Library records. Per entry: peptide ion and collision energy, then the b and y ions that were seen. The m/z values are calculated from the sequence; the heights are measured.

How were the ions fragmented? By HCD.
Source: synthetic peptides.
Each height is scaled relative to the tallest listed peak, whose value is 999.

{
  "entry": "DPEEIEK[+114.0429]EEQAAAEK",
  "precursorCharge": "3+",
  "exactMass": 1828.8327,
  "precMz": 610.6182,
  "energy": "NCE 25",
  "mz_array": [147.113, 213.087, 276.155, 309.166, 342.130, 347.193, 373.688, 418.230, 438.209, 471.172, 478.222, 489.267, 542.743, 559.278, 584.256, 607.265, 617.325, 623.799, 671.294, 680.341, 706.812, 713.299, 742.331, 744.862, 746.368, 777.850, 809.384, 842.371, 857.910, 875.411, 955.437, 1084.479, 1117.548, 1213.522, 1246.591],
  "intensity_array": [310, 631, 241, 92, 758, 436, 34, 540, 69, 999, 161, 964, 149, 792, 631, 230, 953, 666, 161, 987, 103, 563, 57, 666, 999, 34, 792, 46, 80, 700, 92, 80, 103, 46, 57],
  "annotation": ["y1", "b2", "y2", "y6^2", "b3", "y3", "y7^2", "y4", "y8^2", "b4", "b7^2", "y5", "b8^2", "y9^2", "b5", "b9^2", "y6", "y10^2", "b10^2", "y11^2", "b11^2", "b6", "b12^2", "y12^2", "y7", "b13^2", "y13^2", "b14^2", "y14^2", "y8", "b7", "b8", "y9", "b9", "y10"]
}

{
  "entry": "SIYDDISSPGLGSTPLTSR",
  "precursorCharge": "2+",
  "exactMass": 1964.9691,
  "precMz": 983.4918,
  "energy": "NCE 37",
  "mz_array": [175.119, 201.123, 262.151, 363.199, 364.187, 476.283, 479.214, 543.301, 573.336, 594.241, 674.383, 707.325, 761.415, 818.437, 931.521, 988.542, 1085.595, 1172.627, 1259.659, 1372.743, 1487.770, 1602.797, 1603.785],
  "intensity_array": [150, 380, 100, 100, 60, 20, 120, 20, 370, 140, 80, 10, 60, 320, 70, 110, 999, 260, 529, 80, 40, 40, 30],
  "annotation": ["y1", "b2", "y2", "y3", "b3", "y4", "b4", "y11^2", "y5", "b5", "y6", "b6", "y7", "y8", "y9", "y10", "y11", "y12", "y13", "y14", "y15", "y16", "b16"]
}

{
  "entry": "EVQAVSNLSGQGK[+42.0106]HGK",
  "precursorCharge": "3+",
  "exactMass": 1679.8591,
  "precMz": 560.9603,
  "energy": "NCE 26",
  "mz_array": [147.113, 204.134, 229.118, 341.193, 357.177, 377.204, 420.720, 428.214, 477.262, 534.283, 568.320, 577.799, 627.333, 662.852, 696.379, 726.881, 753.400, 840.432, 841.441, 953.516, 1154.591],
  "intensity_array": [10, 40, 80, 30, 40, 30, 60, 30, 70, 130, 50, 999, 500, 839, 10, 509, 100, 180, 30, 40, 30],
  "annotation": ["y1", "y2", "b2", "y3", "b3", "y7^2", "y8^2", "b4", "y9^2", "y10^2", "y5", "y11^2", "y12^2", "y13^2", "y6", "y14^2", "y7", "y8", "b8", "y9", "y11"]
}

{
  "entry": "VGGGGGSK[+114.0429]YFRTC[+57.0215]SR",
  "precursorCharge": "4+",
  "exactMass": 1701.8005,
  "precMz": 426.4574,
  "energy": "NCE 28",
  "mz_array": [136.074, 157.097, 175.119, 271.140, 340.169, 413.703, 440.216, 459.223, 478.230, 495.235, 497.237, 510.237, 516.244, 535.251, 616.304, 659.820, 688.330, 716.841, 745.352],
  "intensity_array": [160, 80, 60, 40, 50, 140, 100, 290, 549, 380, 999, 100, 709, 509, 220, 290, 559, 460, 569],
  "annotation": ["Imm-Y", "b2", "y1", "b4", "y5^2", "y6^2", "y9^3", "y10^3", "y11^3", "y7^2", "y12^3", "b14^3", "y13^3", "y14^3", "y8^2", "y9^2", "y10^2", "y11^2", "y12^2"]
}

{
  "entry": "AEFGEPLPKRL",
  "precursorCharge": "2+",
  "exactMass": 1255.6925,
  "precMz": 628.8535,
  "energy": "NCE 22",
  "mz_array": [201.087, 288.203, 348.155, 362.247, 405.177, 416.298, 426.769, 455.279, 513.351, 528.814, 534.219, 563.306, 593.335, 626.435, 631.272, 723.488, 744.356, 852.530, 909.552, 969.504, 1056.620],
  "intensity_array": [130, 40, 70, 40, 90, 20, 20, 120, 250, 929, 290, 100, 40, 30, 20, 999, 100, 60, 180, 20, 110],
  "annotation": ["b2", "y2", "b3", "y6^2", "b4", "y3", "y7^2", "y8^2", "y4", "y9^2", "b5", "b10^2", "y10^2", "y5", "b6", "y6", "b7", "y7", "y8", "b9", "y9"]
}

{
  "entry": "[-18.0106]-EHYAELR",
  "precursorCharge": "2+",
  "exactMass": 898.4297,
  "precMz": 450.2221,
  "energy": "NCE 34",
  "mz_array": [175.119, 249.098, 288.203, 394.706, 412.162, 417.246, 483.199, 488.283, 612.241, 651.346],
  "intensity_array": [160, 999, 360, 50, 160, 120, 60, 420, 30, 579],
  "annotation": ["y1", "b2", "y2", "y6^2", "b3", "y3", "b4", "y4", "b5", "y5"]
}

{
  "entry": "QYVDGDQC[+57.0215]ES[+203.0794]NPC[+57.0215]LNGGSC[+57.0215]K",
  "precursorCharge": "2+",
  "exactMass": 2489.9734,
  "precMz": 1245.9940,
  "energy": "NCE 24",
  "mz_array": [292.129, 307.143, 391.198, 451.197, 506.225, 508.218, 622.261, 678.273, 735.345, 806.332, 895.376, 966.362, 992.429, 1095.405, 1106.472],
  "intensity_array": [80, 30, 100, 80, 100, 240, 300, 100, 90, 50, 30, 30, 999, 80, 190],
  "annotation": ["b2", "y2", "b3", "y4", "b4", "y5", "y6", "b6", "y7", "b7", "y8", "b8", "y9", "b9", "y10"]
}

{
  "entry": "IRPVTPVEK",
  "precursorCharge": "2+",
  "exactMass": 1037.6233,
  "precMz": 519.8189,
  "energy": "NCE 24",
  "mz_array": [147.113, 270.192, 276.155, 332.711, 375.224, 382.245, 385.226, 446.766, 463.277, 466.314, 472.277, 567.361, 573.324, 763.482, 769.445, 892.525],
  "intensity_array": [589, 490, 480, 130, 20, 110, 50, 130, 40, 70, 310, 470, 50, 919, 769, 999],
  "annotation": ["y1", "b2", "y2", "b6^2", "y3", "b7^2", "y7^2", "b8^2", "y8^2", "b4", "y4", "b5", "y5", "b7", "y7", "b8"]
}

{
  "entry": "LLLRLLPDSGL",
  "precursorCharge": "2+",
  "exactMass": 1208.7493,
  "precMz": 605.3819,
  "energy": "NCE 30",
  "mz_array": [132.102, 189.123, 227.175, 276.155, 361.768, 391.182, 410.294, 467.808, 488.235, 496.361, 511.324, 539.835, 601.319, 609.445, 722.529, 870.504, 934.608, 983.588, 1021.640, 1078.662, 1096.672],
  "intensity_array": [190, 220, 80, 110, 20, 20, 10, 10, 639, 70, 10, 20, 40, 120, 999, 30, 220, 120, 150, 190, 30],
  "annotation": ["y1", "y2", "b2", "y3", "b6^2", "y4", "b7^2", "b8^2", "y5", "b4", "b9^2", "b10^2", "y6", "b5", "b6", "y8", "b8", "y9", "b9", "b10", "y10"]
}